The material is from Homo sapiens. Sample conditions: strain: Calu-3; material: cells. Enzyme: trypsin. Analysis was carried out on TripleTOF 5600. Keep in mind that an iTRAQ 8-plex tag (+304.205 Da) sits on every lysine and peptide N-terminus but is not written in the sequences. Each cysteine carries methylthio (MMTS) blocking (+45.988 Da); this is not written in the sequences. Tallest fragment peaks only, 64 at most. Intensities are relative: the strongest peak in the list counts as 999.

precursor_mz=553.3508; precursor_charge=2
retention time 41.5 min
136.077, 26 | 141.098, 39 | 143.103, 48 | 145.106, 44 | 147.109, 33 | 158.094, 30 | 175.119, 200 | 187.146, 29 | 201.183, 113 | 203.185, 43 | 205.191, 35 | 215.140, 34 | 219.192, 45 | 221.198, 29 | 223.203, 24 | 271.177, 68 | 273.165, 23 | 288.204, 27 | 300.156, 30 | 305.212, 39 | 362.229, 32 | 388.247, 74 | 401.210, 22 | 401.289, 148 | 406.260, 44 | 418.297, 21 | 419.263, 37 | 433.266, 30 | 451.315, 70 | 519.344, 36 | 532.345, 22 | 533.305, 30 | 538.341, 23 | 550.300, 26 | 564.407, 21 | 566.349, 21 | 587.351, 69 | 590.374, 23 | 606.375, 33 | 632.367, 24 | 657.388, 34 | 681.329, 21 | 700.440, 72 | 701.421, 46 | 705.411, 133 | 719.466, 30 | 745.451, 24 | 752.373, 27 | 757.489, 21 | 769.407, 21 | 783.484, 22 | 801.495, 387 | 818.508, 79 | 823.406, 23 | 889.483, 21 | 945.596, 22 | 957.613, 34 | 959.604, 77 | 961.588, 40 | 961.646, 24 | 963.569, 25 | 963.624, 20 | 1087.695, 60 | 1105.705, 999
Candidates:
- TIADIIR [very strong, 98%]
Elemental formula: C42[13C]7H88N13[15N]O14
Calculated mass: 1104.6810 Da
Precursor error: +5.5 ppm
Intensity explained: 22%
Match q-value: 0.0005
Residues the ladder does not order: A3-D4
Labelled peaks: 158.094: y1-NH3; 175.119: y1; 271.177: y2-NH3; 288.204: y2; 300.156: int IAD; 305.212: intact tag; 401.289: y3; 406.260: b1; 519.344: b2; 587.351: y5; 700.440: y6; 705.411: b4